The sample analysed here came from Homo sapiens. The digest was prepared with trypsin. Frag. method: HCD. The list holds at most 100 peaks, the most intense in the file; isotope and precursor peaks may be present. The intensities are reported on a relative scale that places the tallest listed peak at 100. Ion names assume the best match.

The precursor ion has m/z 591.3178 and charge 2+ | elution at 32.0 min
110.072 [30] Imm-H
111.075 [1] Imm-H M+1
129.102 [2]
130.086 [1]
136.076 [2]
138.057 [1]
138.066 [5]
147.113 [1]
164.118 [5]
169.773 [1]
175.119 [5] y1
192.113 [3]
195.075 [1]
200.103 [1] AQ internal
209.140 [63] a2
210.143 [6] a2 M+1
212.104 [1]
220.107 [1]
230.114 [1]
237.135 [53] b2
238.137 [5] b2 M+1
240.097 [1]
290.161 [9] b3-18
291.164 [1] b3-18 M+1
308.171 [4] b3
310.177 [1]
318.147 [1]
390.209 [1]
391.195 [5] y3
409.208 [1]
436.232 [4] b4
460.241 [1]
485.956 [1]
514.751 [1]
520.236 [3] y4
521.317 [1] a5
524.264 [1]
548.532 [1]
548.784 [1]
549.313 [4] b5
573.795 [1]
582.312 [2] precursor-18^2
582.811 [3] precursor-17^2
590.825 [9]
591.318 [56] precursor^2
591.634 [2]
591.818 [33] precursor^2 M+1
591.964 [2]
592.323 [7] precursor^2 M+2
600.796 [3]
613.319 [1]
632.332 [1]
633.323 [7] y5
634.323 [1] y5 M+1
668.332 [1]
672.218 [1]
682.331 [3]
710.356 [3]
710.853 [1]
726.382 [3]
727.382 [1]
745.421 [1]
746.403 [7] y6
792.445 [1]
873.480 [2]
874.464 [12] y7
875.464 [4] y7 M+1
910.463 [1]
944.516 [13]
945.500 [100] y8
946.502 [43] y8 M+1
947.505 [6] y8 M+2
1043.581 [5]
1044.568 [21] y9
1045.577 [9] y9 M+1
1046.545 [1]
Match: HVAQILESQ[Deamidated]R (firm)
PTMs: deamidation on Q9; Molecular formula: C50H84N16O17; Calculated monoisotopic mass: 1180.6200 Da; Precursor mass error: +0.9 ppm; Residues the ladder does not order: S8-Q9